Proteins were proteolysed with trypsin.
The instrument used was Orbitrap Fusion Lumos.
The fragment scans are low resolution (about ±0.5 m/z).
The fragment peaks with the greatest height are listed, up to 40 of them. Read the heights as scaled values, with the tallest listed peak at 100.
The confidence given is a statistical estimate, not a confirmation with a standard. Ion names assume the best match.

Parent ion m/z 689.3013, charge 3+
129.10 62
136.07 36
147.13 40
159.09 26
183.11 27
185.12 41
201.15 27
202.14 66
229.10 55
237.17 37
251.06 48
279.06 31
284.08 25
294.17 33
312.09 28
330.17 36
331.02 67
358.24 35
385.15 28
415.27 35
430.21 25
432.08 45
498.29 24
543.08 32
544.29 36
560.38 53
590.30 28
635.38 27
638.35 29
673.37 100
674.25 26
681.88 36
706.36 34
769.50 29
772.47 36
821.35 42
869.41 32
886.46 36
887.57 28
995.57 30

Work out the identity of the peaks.
331.02 b_3 | 202.14 b_2 | 129.10 y_1-H2O | 821.35 y_7 | 147.13 y_1 | 544.29 b_5 | 706.36 y_6 | 294.17 y_2 | 635.38 y_5 | 430.21 b_4

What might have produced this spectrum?
SNEVNGNNDDDADANNIFK
Chance of being right: 99%

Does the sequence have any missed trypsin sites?
None.

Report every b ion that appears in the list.
b2, b3, b4 and b5.